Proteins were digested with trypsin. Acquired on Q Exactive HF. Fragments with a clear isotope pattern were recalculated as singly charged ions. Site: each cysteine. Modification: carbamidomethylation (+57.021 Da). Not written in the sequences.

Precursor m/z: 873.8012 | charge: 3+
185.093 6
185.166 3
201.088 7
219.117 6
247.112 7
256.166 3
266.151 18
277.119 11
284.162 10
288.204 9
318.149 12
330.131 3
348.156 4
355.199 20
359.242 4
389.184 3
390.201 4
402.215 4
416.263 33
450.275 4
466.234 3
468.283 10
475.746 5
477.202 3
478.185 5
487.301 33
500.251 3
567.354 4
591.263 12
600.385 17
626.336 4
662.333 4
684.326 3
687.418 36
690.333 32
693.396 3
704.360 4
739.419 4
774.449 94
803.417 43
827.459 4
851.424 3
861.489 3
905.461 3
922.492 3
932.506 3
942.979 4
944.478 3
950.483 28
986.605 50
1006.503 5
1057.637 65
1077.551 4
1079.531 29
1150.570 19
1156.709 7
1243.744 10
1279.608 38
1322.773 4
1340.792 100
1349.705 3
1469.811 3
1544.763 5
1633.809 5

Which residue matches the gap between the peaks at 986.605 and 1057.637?
Delta = 71.032; match: alanine (A) (residue mass 71.037).

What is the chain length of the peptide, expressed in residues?
Length: 25 residues.

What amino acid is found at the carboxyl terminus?
R (arginine).

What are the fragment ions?
y2 +LR = 288.204 | y3 +A = 359.242 | y4 +G = 416.263 | y5 +A = 487.301 | y6 +L = 600.385 | y7 +S = 687.418 | y8 +S = 774.449 | y10 +LV = 986.605 | y11 +A = 1057.637 | y12 +V = 1156.709 | y13 +S = 1243.744 | y14 +P = 1340.792 | b2 +M(ox)V = 247.112 | b3 +A = 318.149 | b4 +C = 478.185 | b5 +I = 591.263 | b6 +V = 690.333 | b7 +L = 803.417 | b8 +F = 950.483 | b9 +E = 1079.531 | b10 +A = 1150.570 | b11 +E = 1279.608 | b15 = 1633.809 | y14-18 = 1322.773 | b6-64 = 626.336 | b7-64 = 739.419 | b14-18 = 1544.763 | a2 = 219.117 | a8 = 922.492 | PS internal = 185.093 | EA internal = 201.088 | PSV-18 internal = 266.151 | FE internal = 277.119 | PSV internal = 284.162 | EAE internal = 330.131 | FEA internal = 348.156 | PSVA internal = 355.199 | LFE internal = 390.201 | PSVAL internal = 468.283 | FEAE internal = 477.202 | PSVALV internal = 567.354

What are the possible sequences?
1) M(ox)VACIVLFEAEPSVALVSSLAGALR 0.99

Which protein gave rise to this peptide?
Vitellogenin 1 (vtg1, Q1LWN2), residues 552 to 576 (other genes whose proteins hold it: 1).

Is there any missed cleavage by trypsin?
None were missed.

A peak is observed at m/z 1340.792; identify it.
Peak at m/z 1340.792, assigned y14: the last 14 residues (PSVALVSSLAGALR), charge 1+.